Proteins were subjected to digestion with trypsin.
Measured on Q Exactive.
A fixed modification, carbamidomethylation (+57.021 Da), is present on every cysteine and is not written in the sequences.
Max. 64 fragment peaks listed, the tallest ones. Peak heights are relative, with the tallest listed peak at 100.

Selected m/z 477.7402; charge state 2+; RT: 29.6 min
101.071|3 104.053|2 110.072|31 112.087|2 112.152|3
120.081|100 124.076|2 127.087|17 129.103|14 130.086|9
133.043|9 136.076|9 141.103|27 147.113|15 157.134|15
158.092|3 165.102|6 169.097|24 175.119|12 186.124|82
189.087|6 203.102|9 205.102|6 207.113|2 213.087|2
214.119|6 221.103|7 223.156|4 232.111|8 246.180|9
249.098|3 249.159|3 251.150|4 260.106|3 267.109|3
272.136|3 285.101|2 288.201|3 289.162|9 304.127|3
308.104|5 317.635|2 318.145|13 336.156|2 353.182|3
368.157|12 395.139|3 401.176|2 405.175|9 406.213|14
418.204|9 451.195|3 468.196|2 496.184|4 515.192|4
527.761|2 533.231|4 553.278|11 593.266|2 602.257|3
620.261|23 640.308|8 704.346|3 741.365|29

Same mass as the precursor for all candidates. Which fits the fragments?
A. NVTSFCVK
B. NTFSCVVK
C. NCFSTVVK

A

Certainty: almost certain
Peak identities: y1 (147.113), y2 (246.180), y3 (406.213), y4 (553.278), y5 (640.308), y6 (741.365), b2 (214.119), y1-H2O (129.103), y1-NH3 (130.086), a2 (186.124), TS internal (189.087), CV-CO internal (232.111), CV internal (260.106), FC internal (308.104), TSF-H2O internal (318.145), TSF internal (336.156), SFC internal (395.139), TSFC internal (496.184), immonium F (120.081), immonium C(cam) (133.043)
Probably mixed in: TEHM[+15.9949]FFSDENR/3 at m/z 476.87, with y1 (175.119), y2 (289.162), b3 (368.157), y3 (418.204), b4 (515.192), y4 (533.231), y5 (620.261)